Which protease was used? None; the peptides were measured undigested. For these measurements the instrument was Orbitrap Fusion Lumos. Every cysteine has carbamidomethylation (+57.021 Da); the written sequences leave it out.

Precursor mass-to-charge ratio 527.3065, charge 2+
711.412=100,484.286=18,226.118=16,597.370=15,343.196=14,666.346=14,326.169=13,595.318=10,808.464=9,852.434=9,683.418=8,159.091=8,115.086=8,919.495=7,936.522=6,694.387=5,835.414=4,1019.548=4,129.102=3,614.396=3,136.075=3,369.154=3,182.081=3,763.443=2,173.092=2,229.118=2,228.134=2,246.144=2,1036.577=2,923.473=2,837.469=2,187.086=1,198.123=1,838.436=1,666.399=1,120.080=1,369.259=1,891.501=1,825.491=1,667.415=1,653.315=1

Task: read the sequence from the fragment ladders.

Taking the precursor at m/z 527.3065 with its charge of 2+, we get a neutral mass of 1052.598 Da.

b fragments, read from the N-terminus, starting with one proton (1.007):
b 369.259: +368.252 = a stretch of undetermined residues
b 484.286: +115.027 = D
b 597.370: +113.084 = L/I
b 711.412: +114.042 = N
b 808.464: +97.052 = P
b 936.522: +128.058 = Q
Mass difference, last b ion to MH+ minus H2O: 99.07 = V

Together the steps give [368.252 Da]DLNPQV, with each open stretch written as its mass. Any L could be I.

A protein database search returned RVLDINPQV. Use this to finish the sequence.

368.252 Da is RVL, whose residues add up to 368.254.
Whole peptide: calculated 1052.598 Da, measured 1052.598.

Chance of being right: 99%
Ion assignments: int. PQ-28 at 198.12 | int. PQ at 226.12 | y2-18 at 228.13 | y2-17 at 229.12 | y2 at 246.14 | y3-17 at 326.17 | y3 at 343.20 | b3 at 369.26 | b4 at 484.29 | b5 at 597.37 | a6 at 683.42 | b6-17 at 694.39 | b6 at 711.41 | b7 at 808.46 | b8-17 at 919.50 | b8 at 936.52